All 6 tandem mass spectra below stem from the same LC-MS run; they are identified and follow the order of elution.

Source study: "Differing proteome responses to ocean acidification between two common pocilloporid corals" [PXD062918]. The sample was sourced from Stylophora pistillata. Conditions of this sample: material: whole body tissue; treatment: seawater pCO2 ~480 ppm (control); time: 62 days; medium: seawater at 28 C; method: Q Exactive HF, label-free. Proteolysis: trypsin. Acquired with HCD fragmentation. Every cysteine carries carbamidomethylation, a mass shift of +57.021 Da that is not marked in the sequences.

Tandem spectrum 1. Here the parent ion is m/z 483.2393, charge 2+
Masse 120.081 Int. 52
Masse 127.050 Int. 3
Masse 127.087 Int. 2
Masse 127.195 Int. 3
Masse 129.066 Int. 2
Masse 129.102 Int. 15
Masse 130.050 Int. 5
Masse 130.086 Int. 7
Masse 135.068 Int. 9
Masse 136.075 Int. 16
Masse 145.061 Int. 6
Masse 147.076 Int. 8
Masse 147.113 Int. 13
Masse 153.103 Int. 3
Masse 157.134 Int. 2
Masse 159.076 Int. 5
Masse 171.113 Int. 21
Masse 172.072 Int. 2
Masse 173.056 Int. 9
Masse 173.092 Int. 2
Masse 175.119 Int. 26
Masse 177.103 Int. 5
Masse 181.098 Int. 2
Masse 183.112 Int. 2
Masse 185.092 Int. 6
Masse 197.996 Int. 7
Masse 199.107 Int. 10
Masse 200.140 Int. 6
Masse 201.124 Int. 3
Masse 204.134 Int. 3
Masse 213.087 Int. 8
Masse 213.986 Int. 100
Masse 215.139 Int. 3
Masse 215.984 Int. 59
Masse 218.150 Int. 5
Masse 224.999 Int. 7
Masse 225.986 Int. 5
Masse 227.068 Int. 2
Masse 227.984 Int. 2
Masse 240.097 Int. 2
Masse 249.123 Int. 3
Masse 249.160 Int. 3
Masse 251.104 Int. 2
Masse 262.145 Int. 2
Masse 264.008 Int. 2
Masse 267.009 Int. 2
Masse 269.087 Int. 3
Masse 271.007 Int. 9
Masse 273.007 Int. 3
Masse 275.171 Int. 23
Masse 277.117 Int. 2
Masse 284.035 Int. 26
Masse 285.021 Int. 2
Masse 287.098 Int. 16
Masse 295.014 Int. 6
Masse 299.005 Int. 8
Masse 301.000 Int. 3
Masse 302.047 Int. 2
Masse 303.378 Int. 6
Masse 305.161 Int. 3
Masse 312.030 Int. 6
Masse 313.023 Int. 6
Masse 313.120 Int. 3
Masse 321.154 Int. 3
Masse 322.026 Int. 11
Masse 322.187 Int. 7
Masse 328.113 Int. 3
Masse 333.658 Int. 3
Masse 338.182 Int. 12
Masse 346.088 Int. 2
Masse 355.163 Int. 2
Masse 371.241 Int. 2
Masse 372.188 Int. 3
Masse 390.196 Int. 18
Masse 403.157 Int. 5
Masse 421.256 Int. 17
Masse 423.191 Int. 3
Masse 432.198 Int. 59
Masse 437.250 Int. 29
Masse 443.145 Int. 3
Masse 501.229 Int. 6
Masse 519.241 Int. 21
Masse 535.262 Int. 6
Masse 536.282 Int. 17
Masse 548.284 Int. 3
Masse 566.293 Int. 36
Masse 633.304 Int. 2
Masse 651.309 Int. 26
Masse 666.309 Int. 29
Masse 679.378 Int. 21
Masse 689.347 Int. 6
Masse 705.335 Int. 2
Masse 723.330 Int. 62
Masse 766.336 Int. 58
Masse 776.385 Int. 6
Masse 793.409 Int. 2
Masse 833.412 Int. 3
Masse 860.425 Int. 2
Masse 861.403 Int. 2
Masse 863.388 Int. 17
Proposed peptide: DGNLEVYR (high, 99%)
Peak annotations:
| m/z | ion |
|---|---|
| 175.119 | y1 +R |
| 338.182 | y2 +Y |
| 437.250 | y3 +V |
| 566.293 | y4 +E |
| 679.378 | y5 +L |
| 173.056 | b2 +DG |
| 287.098 | b3 +N |
| 321.154 | y2-NH3 |
| 548.284 | y4-H2O |
| 776.385 | y6-NH3 |
| 833.412 | y7-NH3 |
| 269.087 | b3-H2O |
| 145.061 | a2 |
| 136.075 | imm(Y) |
Probable second peptide in the scan: TPDDDVFR (2+, m/z 482.72): b2 199.107, y2 322.187, y3 421.256, y4 536.282, y5 651.309, y6 766.336, y7 863.388

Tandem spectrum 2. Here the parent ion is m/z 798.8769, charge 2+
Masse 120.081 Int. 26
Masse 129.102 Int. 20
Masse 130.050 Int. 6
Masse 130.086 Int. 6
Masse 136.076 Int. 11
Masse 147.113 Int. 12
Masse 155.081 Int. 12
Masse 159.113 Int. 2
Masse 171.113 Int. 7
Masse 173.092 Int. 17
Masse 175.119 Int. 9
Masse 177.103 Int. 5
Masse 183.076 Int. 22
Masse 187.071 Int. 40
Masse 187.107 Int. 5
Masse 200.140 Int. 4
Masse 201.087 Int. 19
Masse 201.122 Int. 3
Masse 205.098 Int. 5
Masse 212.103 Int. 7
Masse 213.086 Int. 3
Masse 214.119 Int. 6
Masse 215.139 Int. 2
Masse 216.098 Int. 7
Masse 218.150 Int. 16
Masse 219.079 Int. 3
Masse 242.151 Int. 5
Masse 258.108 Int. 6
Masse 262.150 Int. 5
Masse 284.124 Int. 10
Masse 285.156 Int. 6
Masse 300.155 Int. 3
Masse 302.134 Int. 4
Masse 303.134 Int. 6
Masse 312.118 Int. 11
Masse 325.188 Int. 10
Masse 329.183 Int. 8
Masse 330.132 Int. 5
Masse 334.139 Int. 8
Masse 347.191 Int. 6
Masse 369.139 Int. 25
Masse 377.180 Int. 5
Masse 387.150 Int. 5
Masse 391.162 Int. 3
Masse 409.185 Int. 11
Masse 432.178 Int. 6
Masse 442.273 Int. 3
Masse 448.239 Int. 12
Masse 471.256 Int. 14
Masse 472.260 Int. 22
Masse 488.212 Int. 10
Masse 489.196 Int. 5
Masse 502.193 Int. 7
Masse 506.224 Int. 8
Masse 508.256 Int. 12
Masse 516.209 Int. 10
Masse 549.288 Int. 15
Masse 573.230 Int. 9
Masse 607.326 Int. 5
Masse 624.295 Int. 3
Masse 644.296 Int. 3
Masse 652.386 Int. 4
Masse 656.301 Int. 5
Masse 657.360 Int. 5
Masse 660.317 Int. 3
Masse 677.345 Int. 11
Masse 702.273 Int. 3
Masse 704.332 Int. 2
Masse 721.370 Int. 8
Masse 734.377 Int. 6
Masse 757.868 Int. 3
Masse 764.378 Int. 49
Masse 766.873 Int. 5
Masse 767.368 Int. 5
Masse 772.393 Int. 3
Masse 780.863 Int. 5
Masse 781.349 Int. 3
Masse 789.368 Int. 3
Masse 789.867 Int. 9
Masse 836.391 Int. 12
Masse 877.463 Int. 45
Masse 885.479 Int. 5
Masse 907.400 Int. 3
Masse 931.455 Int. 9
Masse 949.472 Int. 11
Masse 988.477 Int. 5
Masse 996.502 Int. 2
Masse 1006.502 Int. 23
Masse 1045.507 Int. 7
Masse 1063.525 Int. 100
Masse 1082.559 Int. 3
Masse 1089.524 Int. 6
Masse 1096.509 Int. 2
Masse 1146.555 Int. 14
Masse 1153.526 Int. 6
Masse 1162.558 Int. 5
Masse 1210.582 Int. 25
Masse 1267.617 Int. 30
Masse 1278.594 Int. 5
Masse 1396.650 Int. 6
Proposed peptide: EAEGFGELSQTTEAK (high, 99%)
Peak annotations:
| m/z | ion |
|---|---|
| 147.113 | y1 +K |
| 218.150 | y2 +A |
| 347.191 | y3 +E |
| 448.239 | y4 +T |
| 549.288 | y5 +T |
| 677.345 | y6 +Q |
| 764.378 | y7 +S |
| 877.463 | y8 +L |
| 1006.502 | y9 +E |
| 1063.525 | y10 +G |
| 1210.582 | y11 +F |
| 1267.617 | y12 +G |
| 1396.650 | y13 +E |
| 201.087 | b2 +EA |
| 330.132 | b3 +E |
| 387.150 | b4 +G |
| 129.102 | y1-H2O |
| 130.086 | y1-NH3 |
| 200.140 | y2-H2O |
| 201.122 | y2-NH3 |
| 329.183 | y3-H2O |
| 660.317 | y6-NH3 |
| 1045.507 | y10-H2O |
| 183.076 | b2-H2O |
| 312.118 | b3-H2O |
| 369.139 | b4-H2O |
| 516.209 | b5-H2O |
| 573.230 | b6-H2O |
| 702.273 | b7-H2O |
| 173.092 | a2 |
| 302.134 | a3 |
| 789.867 | p-H2O^2 |
| 177.103 | int. GF-CO |
| 187.071 | int. EG |
| 205.098 | int. GF |
| 216.098 | int. SQ |
| 258.108 | int. AEG |
| 300.155 | int. GEL |
| 334.139 | int. EGF |
| 391.162 | int. EGFG |
| 120.081 | imm(F) |
Probable second peptide in the scan: IGNTGGM(+15.99)LDNVVM(+15.99)SR (2+, m/z 798.38): b2 171.113, y1 175.119, y2 262.150, b3 285.156, y3 409.185, y4 508.256, y5 607.326, y6 721.370, y7 836.391, y8 949.472, y9 1096.509, y10 1153.526

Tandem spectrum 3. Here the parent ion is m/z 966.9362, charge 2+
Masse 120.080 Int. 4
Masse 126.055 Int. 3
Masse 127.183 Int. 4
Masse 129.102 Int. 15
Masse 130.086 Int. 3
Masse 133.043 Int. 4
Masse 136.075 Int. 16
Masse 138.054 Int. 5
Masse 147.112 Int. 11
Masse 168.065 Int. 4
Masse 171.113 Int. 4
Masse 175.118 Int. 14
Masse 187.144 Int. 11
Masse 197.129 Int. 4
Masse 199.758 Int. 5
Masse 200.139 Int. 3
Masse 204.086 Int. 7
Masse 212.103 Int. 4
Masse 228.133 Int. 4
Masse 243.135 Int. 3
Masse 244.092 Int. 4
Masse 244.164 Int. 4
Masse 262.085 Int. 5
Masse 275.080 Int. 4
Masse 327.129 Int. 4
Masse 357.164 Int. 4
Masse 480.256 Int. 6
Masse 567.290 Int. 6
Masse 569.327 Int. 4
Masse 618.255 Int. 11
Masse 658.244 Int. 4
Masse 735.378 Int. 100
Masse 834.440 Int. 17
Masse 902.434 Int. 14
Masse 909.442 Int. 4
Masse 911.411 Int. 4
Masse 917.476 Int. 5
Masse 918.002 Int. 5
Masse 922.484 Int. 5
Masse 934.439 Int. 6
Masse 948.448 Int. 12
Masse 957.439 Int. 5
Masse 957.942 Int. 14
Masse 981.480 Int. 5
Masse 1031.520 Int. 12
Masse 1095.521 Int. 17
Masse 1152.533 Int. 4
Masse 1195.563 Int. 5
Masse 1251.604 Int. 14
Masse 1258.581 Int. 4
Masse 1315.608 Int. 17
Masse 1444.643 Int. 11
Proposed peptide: ITCNEGYNM(+15.99)VPASSAFR (high, 99%)
Peak annotations:
| m/z | ion |
|---|---|
| 175.118 | y1 +R |
| 480.256 | y4 +SAF |
| 567.290 | y5 +S |
| 735.378 | y7 +PA |
| 834.440 | y8 +V |
| 981.480 | y9 +M(+15.99) |
| 1095.521 | y10 +N |
| 1258.581 | y11 +Y |
| 1315.608 | y12 +G |
| 1444.643 | y13 +E |
| 618.255 | b5 |
| 917.476 | y9-CH4SO |
| 1031.520 | y10-CH4SO |
| 1251.604 | y12-CH4SO |
| 197.129 | b2-H2O |
| 658.244 | b6-NH3 |
| 187.144 | a2 |
| 244.092 | int. NE |
| 262.085 | int. TC |
| 275.080 | int. CN |
| 120.080 | imm(F) |
| 133.043 | imm(C(cam)) |
| 136.075 | imm(Y) |

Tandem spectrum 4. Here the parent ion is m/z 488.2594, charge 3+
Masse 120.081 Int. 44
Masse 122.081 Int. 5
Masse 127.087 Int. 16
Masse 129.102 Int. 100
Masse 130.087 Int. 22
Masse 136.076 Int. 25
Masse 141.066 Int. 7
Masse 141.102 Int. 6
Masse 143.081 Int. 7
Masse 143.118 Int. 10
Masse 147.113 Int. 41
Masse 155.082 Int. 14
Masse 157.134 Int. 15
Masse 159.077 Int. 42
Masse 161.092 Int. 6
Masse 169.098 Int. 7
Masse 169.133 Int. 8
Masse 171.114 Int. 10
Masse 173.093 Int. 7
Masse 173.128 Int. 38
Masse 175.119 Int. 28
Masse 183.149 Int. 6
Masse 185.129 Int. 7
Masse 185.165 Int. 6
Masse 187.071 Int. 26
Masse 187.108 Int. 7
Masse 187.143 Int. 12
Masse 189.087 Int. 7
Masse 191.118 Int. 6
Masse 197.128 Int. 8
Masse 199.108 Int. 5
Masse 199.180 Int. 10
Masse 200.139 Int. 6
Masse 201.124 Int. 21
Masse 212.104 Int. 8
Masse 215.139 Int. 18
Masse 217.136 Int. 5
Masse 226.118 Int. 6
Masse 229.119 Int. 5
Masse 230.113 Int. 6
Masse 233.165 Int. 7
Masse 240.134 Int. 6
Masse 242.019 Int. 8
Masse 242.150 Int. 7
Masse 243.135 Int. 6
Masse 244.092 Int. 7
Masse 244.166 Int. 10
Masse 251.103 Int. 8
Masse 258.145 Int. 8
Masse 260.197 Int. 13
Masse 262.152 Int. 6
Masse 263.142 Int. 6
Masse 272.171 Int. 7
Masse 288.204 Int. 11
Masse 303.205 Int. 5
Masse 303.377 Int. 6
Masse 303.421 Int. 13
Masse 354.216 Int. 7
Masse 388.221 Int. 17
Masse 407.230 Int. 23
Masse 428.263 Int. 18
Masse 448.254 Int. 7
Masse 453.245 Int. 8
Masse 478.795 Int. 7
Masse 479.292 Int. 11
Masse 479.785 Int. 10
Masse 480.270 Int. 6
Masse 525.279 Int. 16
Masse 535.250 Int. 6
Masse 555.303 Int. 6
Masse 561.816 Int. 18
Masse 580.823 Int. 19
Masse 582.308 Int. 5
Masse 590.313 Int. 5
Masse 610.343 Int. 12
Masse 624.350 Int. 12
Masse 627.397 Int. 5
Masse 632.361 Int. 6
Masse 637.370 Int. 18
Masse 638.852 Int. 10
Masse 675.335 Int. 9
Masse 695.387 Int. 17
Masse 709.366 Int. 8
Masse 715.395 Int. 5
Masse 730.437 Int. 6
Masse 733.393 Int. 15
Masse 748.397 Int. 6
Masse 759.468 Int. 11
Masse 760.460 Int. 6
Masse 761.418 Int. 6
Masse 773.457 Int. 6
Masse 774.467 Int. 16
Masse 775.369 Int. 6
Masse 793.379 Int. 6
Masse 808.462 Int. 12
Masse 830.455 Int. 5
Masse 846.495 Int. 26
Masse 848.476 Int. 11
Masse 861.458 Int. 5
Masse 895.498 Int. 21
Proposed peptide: DAGPGGLSLAVHGPSK (high, 99%)
Peak annotations:
| m/z | ion |
|---|---|
| 147.113 | y1 +K |
| 388.221 | y4 +GPS |
| 525.279 | y5 +H |
| 263.142 | y5^2 |
| 624.350 | y6 +V |
| 695.387 | y7 +A |
| 808.462 | y8 +L |
| 895.498 | y9 +S |
| 448.254 | y9^2 |
| 561.816 | y12^2 +GGL |
| 610.343 | y13^2 +P |
| 407.230 | y13^3 |
| 638.852 | y14^2 +G |
| 187.071 | b2 +DA |
| 244.092 | b3 +G |
| 129.102 | y1-H2O |
| 130.087 | y1-NH3 |
| 159.077 | a2 |
| 212.104 | int. GPG |
| 226.118 | int. AGP |
| 240.134 | int. GLS-H2O |
| 258.145 | int. GLS |

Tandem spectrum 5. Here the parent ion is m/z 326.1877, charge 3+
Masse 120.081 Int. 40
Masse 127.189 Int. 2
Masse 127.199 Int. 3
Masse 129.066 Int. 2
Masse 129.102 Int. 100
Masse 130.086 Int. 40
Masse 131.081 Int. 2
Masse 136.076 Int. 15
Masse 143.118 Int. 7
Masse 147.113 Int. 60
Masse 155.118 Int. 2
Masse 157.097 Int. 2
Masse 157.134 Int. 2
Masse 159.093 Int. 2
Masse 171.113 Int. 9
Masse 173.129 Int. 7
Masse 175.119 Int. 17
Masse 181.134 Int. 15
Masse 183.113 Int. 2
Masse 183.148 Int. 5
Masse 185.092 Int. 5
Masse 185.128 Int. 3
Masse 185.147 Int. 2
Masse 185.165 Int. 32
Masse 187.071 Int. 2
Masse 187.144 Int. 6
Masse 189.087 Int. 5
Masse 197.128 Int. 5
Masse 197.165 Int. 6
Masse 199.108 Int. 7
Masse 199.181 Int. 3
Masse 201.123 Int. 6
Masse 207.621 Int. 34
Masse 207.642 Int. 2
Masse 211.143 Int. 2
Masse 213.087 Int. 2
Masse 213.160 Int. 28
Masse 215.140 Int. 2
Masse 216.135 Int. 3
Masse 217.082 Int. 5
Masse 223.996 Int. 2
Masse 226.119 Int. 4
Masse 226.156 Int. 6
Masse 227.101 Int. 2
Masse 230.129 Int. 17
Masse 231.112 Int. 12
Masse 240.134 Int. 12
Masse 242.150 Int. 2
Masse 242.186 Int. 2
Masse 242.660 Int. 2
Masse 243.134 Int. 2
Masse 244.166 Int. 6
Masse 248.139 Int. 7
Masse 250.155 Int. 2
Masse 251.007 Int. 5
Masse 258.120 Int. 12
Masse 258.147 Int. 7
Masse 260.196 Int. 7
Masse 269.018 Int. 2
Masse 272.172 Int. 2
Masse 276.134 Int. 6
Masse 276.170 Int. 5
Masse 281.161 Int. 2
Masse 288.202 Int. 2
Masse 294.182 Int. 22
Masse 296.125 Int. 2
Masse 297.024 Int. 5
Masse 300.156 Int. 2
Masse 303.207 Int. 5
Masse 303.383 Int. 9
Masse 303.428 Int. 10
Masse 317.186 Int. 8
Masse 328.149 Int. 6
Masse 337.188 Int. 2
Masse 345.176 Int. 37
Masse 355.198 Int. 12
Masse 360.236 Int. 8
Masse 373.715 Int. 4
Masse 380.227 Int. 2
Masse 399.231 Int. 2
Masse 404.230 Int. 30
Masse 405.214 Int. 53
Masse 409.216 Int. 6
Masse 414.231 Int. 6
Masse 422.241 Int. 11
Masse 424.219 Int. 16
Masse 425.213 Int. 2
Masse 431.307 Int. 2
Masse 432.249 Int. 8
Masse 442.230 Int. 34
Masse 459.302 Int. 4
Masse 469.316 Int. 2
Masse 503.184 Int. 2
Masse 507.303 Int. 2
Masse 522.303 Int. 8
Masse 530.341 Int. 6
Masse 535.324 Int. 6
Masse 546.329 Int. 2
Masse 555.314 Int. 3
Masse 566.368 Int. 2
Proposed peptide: KESPLQFK (high, 99%)
Peak annotations:
| m/z | ion |
|---|---|
| 147.113 | y1 +K |
| 294.182 | y2 +F |
| 422.241 | y3 +Q |
| 535.324 | y4 +L |
| 258.147 | b2 +KE |
| 345.176 | b3 +S |
| 442.230 | b4 +P |
| 555.314 | b5 +L |
| 129.102 | y1-H2O |
| 130.086 | y1-NH3 |
| 276.170 | y2-H2O |
| 404.230 | y3-H2O |
| 405.214 | y3-NH3 |
| 240.134 | b2-H2O |
| 328.149 | b3-NH3 |
| 424.219 | b4-H2O |
| 317.186 | a3 |
| 120.081 | imm(F) |

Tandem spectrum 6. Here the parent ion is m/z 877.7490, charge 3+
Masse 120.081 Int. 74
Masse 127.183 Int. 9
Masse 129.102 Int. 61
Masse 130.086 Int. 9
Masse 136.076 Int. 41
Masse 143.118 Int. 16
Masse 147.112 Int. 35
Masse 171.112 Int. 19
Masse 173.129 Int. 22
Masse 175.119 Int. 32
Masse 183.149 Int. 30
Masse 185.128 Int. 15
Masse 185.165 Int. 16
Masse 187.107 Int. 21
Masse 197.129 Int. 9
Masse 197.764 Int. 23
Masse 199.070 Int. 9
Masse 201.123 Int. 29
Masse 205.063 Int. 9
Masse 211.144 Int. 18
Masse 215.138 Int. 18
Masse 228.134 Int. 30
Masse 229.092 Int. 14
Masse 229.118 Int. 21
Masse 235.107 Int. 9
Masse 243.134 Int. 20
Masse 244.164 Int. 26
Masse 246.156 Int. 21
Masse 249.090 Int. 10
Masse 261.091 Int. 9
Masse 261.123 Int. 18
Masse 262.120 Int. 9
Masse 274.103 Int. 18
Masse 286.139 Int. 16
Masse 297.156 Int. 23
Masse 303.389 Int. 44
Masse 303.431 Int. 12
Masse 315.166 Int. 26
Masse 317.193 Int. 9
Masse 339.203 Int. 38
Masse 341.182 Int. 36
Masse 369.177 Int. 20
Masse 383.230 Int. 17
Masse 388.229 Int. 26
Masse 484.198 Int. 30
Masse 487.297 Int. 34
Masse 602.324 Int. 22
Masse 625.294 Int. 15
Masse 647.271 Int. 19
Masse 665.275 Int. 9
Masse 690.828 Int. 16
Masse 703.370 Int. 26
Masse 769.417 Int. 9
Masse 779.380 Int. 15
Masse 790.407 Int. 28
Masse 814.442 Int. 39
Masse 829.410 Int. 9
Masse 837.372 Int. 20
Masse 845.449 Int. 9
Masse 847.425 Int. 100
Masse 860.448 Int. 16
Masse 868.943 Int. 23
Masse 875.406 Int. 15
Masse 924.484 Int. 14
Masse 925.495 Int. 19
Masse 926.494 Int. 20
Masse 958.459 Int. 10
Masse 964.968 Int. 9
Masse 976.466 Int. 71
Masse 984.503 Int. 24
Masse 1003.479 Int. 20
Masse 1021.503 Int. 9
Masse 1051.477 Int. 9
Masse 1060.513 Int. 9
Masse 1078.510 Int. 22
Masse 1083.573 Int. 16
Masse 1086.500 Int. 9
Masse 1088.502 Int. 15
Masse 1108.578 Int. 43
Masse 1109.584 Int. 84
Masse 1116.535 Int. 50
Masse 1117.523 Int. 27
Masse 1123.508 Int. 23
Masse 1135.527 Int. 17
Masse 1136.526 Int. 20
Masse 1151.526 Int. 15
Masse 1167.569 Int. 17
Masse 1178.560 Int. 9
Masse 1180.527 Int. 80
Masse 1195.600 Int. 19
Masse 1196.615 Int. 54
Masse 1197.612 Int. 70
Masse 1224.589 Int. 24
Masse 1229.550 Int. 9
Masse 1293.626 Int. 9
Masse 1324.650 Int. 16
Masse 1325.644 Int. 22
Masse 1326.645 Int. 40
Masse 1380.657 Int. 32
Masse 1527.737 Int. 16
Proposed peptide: ESGIDYPIQTFSIGM(+15.99)EGSTDVAAAR (high, 99%)
Peak annotations:
| m/z | ion |
|---|---|
| 175.119 | y1 +R |
| 246.156 | y2 +A |
| 317.193 | y3 +A |
| 388.229 | y4 +A |
| 487.297 | y5 +V |
| 602.324 | y6 +D |
| 703.370 | y7 +T |
| 790.407 | y8 +S |
| 847.425 | y9 +G |
| 976.466 | y10 +E |
| 1123.508 | y11 +M(+15.99) |
| 1180.527 | y12 +G |
| 1293.626 | y13 +I |
| 1380.657 | y14 +S |
| 690.828 | y14^2 |
| 1527.737 | y15 +F |
| 274.103 | b3 +ESG |
| 665.275 | b6 +IDY |
| 875.406 | b8 +PI |
| 1003.479 | b9 +Q |
| 829.410 | y9-H2O |
| 958.459 | y10-H2O |
| 199.070 | b2-H2O |
| 369.177 | b4-H2O |
| 484.198 | b5-H2O |
| 647.271 | b6-H2O |
| 1086.500 | b10-H2O |
| 286.139 | int. GID |
| 339.203 | int. PIQ |
| 120.081 | imm(F) |
| 136.076 | imm(Y) |